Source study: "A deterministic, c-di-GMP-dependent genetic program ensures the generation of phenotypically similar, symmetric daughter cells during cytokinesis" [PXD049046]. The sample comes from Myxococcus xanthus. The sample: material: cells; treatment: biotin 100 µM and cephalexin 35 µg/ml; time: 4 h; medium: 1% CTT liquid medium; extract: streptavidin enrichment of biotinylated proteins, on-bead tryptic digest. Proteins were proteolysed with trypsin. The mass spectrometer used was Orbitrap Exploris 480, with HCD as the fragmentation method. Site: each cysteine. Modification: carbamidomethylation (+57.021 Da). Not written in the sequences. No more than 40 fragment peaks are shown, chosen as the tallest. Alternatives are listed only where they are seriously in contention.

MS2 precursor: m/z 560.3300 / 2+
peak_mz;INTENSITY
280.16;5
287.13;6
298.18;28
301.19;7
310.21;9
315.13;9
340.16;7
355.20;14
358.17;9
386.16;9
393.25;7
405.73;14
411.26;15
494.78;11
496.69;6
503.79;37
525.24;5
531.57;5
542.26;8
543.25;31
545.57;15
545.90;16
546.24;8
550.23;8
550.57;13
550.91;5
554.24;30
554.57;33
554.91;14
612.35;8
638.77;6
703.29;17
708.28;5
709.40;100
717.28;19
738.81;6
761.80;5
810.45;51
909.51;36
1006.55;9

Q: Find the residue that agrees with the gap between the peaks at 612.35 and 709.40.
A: Peak-to-peak difference 97.05; matches proline (P), residue mass 97.05.

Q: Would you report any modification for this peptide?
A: None to report.

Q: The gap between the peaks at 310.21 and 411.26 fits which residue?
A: The observed gap, 101.05, agrees with the residue mass of threonine (T), 101.05.

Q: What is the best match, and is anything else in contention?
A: {"LPVTPSGPVPR": "firm, 99%"}

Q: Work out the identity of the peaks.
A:
  280.16 int(PVT-18)
  298.18 int(PVT)
  310.21 b3
  355.20 y7(2+)
  393.25 b4-18
  405.73 y8(2+)
  411.26 b4
  494.78 y10-18(2+)
  503.79 y10(2+)
  612.35 y6
  709.40 y7
  810.45 y8
  909.51 y9